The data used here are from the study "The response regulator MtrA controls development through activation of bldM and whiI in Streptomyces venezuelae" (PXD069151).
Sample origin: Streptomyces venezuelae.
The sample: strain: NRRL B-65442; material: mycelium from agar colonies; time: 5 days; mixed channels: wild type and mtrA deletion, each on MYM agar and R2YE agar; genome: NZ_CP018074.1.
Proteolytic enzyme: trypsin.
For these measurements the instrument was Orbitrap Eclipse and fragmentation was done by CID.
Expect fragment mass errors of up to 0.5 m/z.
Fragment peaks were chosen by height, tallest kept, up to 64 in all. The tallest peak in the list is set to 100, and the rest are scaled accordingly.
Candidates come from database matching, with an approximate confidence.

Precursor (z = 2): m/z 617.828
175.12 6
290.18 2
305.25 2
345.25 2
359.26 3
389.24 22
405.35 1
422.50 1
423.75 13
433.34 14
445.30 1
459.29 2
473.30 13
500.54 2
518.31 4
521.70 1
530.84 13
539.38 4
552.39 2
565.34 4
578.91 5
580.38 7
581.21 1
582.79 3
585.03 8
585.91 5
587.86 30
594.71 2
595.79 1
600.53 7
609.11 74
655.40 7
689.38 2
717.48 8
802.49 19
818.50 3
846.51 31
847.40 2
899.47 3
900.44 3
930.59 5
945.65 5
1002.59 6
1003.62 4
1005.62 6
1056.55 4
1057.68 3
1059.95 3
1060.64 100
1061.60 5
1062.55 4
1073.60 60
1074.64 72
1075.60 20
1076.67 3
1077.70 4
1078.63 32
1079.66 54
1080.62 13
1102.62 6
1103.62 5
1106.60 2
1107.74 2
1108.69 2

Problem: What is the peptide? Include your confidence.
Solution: [TMTpro]-QFHEVDR
Confidence: 98%

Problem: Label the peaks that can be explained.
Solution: 175.12 = y1 | 290.18 = y2 | 389.24 = y3 | 405.35 = a1 | 423.75 = b4 2+ | 433.34 = b1 | 473.30 = b5 2+ | 518.31 = y4 | 530.84 = b6 2+ | 552.39 = a2 | 580.38 = b2 | 581.21 = b2 isotope | 609.11 = prec-H2O 2+ | 655.40 = y5 | 717.48 = b3 | 802.49 = y6 | 818.50 = a4 | 846.51 = b4 | 847.40 = b4 isotope | 945.65 = b5 | 1060.64 = b6 | 1061.60 = b6 isotope

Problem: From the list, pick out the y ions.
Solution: y1, y2, y3, y4, y5 and y6.